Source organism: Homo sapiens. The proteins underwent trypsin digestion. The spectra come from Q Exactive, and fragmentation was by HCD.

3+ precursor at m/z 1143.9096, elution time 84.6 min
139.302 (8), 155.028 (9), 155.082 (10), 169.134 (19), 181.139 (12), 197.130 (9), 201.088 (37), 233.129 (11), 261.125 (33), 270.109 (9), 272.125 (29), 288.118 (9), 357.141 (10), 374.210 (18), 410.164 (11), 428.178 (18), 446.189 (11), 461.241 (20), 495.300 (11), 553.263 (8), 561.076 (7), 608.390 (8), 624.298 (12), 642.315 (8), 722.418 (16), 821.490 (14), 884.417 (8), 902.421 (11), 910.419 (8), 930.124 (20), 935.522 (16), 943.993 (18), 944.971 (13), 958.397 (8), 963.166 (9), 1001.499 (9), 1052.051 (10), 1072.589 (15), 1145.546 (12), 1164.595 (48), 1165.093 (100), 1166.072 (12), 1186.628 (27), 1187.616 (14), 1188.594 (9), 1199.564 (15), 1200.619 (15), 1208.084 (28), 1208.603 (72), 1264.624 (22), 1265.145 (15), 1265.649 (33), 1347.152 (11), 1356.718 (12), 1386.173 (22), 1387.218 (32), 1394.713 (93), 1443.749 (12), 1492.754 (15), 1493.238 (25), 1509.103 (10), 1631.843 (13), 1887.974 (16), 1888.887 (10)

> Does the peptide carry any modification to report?
Reportable modification: yes; a heavy SILAC label on R33.

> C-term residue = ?
It is arginine (R).

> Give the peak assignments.
- 181.139: y1
- 201.088: b2
- 270.109: internal-EAS-18
- 272.125: b3
- 288.118: internal-EAS
- 428.178: b5-18
- 446.189: b5
- 495.300: y4
- 608.390: y5
- 624.298: b7-18
- 642.315: b7
- 722.418: y6
- 821.490: y7
- 884.417: b9-18
- 902.421: b9
- 935.522: y8
- 943.993: y18^2
- 1072.589: y9
- 1164.595: y22^2
- 1165.093: y22^2+i
- 1186.628: y10
- 1208.084: y23^2
- 1264.624: y24^2
- 1356.718: y12
- 1386.173: y26-17^2
- 1394.713: y26^2
- 1443.749: y13
- 1492.754: y28^2
- 1631.843: y15

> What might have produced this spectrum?
AEASSPVPYLSPETNPASSTSAVNHNVNLTNVR[Label:13C(6)] (0.99)

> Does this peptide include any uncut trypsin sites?
No missed cleavages.